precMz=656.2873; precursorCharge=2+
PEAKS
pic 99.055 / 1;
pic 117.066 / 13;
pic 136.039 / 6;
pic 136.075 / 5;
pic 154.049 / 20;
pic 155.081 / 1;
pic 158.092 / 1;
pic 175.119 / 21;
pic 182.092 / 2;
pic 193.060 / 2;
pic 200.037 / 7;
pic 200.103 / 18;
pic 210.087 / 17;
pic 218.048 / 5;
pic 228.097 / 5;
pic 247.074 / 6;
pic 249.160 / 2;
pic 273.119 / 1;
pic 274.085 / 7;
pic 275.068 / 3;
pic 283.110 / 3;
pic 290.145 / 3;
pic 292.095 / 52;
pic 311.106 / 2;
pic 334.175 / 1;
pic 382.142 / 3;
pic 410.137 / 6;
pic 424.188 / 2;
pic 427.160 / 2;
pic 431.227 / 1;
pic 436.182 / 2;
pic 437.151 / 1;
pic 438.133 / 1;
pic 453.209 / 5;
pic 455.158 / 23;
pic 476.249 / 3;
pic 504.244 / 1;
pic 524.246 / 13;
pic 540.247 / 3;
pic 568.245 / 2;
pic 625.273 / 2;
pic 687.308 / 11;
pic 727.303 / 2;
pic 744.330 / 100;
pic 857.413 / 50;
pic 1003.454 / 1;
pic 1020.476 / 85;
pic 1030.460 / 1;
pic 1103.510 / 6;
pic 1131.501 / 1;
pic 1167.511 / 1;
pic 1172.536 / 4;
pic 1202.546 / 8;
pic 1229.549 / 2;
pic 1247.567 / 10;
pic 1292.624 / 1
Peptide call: [+57.0215]-SM[+15.9949]YIGYAYDR - 80%
Peak identities: [(117.066, "a1"), (136.075, "immonium Y"), (158.092, "y1-NH3"), (175.119, "y1"), (228.097, "b2-CH4SO"), (273.119, "y2-NH3"), (274.085, "b2-H2O"), (283.110, "int(M[+15.9949]Y-CO)"), (290.145, "y2"), (292.095, "b2"), (311.106, "int(M[+15.9949]Y)"), (334.175, "int(YIG)"), (424.188, "int(M[+15.9949]YI)"), (427.160, "a3"), (436.182, "y3-NH3"), (437.151, "b3-H2O"), (453.209, "y3"), (455.158, "b3"), (504.244, "b4-CH4SO"), (524.246, "y4"), (540.247, "a4"), (568.245, "b4"), (687.308, "y5"), (727.303, "y6-NH3"), (744.330, "y6"), (857.413, "y7"), (1003.454, "y8-NH3"), (1020.476, "y8"), (1103.510, "y9-CH4SO"), (1167.511, "y9")]

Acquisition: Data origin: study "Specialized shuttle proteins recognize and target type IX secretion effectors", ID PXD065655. The sample derives from Flavobacterium johnsoniae. Sample details: strain: CJ1827 (streptomycin-resistant derivative of ATCC 17061); material: cell lysate; medium: Casitone Yeast Extract (CYE); extract: anti-GFP co-immunoprecipitation after DSSO cross-linking. The protein sample was treated with trypsin for digestion. Spectra were acquired on Q Exactive Plus. Note that fragments of known charge are reported as if singly charged.